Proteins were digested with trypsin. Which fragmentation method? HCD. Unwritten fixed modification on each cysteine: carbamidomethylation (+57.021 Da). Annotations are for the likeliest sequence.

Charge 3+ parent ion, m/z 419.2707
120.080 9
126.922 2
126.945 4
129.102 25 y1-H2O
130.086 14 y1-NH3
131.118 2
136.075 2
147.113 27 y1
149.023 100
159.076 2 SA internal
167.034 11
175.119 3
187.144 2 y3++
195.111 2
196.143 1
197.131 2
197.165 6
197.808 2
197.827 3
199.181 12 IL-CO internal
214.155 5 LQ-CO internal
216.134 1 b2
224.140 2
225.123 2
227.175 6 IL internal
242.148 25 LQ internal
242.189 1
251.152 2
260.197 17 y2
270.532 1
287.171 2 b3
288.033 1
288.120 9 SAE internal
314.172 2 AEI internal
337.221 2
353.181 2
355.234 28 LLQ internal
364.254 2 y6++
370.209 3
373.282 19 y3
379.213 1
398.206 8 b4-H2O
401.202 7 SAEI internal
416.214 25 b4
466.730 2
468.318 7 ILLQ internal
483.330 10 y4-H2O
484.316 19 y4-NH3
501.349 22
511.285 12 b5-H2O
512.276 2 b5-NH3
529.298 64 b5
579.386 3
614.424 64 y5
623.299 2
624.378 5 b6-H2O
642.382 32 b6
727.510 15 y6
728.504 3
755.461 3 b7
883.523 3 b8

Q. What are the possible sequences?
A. KSAEILLQLLK
How sure: high

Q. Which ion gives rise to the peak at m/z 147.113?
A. The peak at m/z 147.113 is the ion y1, which here means the last residue (K), charge 1+.

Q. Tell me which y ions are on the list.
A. y1, y2, y3, y5 and y6.

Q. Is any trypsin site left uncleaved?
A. 1, C-terminal to K1.

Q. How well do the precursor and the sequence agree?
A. m/z (calc) = 419.2710; error = -0.7 ppm.